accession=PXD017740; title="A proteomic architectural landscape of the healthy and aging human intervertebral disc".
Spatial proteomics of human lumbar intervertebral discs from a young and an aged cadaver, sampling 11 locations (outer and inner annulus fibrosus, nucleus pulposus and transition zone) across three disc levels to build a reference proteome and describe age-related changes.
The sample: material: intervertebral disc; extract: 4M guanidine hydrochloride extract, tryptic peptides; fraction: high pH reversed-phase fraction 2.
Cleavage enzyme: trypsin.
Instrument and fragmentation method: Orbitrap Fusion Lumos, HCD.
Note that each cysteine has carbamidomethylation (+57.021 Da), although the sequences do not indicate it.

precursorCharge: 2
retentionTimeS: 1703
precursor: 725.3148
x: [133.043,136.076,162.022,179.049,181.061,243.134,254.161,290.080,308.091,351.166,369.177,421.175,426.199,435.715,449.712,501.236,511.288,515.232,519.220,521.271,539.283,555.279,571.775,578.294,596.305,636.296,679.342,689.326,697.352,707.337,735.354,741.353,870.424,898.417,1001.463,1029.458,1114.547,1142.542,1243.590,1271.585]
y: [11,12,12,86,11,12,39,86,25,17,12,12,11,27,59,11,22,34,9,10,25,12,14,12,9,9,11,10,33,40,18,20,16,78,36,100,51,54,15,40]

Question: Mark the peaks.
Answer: 133.043 is immonium C(cam), 136.076 is immonium Y, 179.049 is y1, 243.134 is internal LE, 254.161 is b2, 290.080 is y2-H2O, 308.091 is y2, 421.175 is y3, 449.712 is b8^2+, 515.232 is b9^2+, 571.775 is b10^2+, 636.296 is b11^2+, 735.354 is b7, 870.424 is a8, 898.417 is b8, 1001.463 is a9, 1029.458 is b9, 1114.547 is a10, 1142.542 is b10, 1243.590 is a11, 1271.585 is b11

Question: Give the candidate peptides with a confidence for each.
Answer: RPHETGGYMLEC [99%]